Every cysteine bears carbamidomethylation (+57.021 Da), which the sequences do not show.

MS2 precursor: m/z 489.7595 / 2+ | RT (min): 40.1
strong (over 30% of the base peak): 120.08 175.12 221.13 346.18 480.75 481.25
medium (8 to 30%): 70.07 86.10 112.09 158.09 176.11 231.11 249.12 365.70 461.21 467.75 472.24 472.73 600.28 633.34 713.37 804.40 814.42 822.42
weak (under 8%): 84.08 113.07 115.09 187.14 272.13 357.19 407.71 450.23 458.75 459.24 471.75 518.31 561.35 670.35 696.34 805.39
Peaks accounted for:
y1 +R	175.12
y3 +GN	346.18
y4 +D	461.21
y6 2+ +LR	365.70
b2 +FT	249.12
b4 +LR	518.31
b5 +D	633.34
b7 +GN	804.40
y1-NH3	158.09
y2-NH3	272.13
y5-NH3	600.28
y6-NH3	713.37
y6-NH3 2+	357.19
y7-NH3	814.42
y7-NH3 2+	407.71
a2	221.13
precursor-H2O 2+	480.75
precursor-NH3 2+	481.25
immonium L/I	86.10
immonium R-NH3	112.09
immonium F	120.08
Ranking:
* FTLRDGNR | 0.98
Modified residues: none
Matched intensity: 78%
Bond coverage: 4 of 7
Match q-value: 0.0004
Protein: Elongation factor Tu, mitochondrial (TUFM, P49411)
Organism: Homo sapiens

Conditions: The study covers Homo sapiens and Mus musculus. Proteolysis: trypsin. Measured on Q Exactive.